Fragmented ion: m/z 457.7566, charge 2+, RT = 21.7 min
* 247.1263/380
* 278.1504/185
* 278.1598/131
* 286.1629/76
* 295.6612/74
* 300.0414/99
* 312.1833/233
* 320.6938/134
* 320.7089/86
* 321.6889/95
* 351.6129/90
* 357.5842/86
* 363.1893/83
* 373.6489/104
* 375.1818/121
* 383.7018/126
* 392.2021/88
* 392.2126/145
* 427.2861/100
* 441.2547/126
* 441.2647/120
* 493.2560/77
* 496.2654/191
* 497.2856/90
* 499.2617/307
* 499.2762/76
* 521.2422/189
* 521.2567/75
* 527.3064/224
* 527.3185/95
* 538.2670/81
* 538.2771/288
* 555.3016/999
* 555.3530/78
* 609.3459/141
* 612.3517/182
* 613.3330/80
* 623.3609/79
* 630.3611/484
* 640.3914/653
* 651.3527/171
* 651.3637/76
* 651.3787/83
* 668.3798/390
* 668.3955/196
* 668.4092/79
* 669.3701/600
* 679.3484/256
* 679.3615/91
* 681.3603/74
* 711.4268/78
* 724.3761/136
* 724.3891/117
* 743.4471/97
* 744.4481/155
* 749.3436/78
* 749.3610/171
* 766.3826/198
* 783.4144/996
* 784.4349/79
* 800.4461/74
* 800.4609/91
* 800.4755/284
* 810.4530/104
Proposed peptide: NGIRNIDL
How sure: firm
Formula: C38H67N13O13
Mass error: +0.6 ppm
Bond coverage: 7 of 7
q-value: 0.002
Species: Mus musculus
Observed mass: 913.499 Da
Order taken from the database: none
Fragment assignments: 247.1263 (y2) | 278.1504 (b5(2+)) | 383.7018 (b7-17(2+)) | 392.2126 (b7(2+)) | 441.2547 (b4) | 499.2617 (int. RNID) | 527.3064 (a5) | 538.2771 (b5-17) | 555.3016 (b5) | 612.3517 (y5-18) | 613.3330 (y5-17) | 630.3611 (y5) | 640.3914 (a6) | 651.3527 (b6-17) | 668.3798 (b6) | 743.4471 (y6) | 766.3826 (b7-17) | 783.4144 (b7) | 800.4609 (y7)

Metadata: Sample origin: Mus musculus. The study builds a DIA-MS peptidomics workflow for mouse plasma, using organ-derived peptides to make empirical spectral libraries. Peptide extracts from plasma and eleven organs were acquired by DDA and DIA, used to build libraries, and then applied to plasma DIA data. The sample: material: plasma; extract: endogenous peptide extract. Protease digestion: not performed. The measurements were made on timsTOF HT.